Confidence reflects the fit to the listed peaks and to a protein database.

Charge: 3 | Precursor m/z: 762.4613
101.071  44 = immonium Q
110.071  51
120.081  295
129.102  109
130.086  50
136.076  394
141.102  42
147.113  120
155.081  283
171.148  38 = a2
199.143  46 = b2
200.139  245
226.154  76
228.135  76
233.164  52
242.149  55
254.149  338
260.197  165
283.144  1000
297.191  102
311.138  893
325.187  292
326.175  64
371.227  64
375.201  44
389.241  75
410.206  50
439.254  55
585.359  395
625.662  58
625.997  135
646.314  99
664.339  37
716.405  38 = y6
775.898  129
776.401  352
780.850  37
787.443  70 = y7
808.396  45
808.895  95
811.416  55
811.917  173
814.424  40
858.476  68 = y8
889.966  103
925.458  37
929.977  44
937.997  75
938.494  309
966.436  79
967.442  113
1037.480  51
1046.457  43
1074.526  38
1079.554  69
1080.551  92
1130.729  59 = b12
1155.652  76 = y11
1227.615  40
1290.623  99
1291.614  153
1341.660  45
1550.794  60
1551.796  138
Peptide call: VVALAGKPLPIAPSLAAAQQLTR
Probability: 0.60
Observed mass: 2284.362 Da

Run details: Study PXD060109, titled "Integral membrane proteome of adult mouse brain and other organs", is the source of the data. Derived from Mus musculus. Sample details: genotype: wild type; material: spleen; extract: integral membrane fraction (carbonate-extracted); time: adult. Enzymatic digestion was performed using trypsin.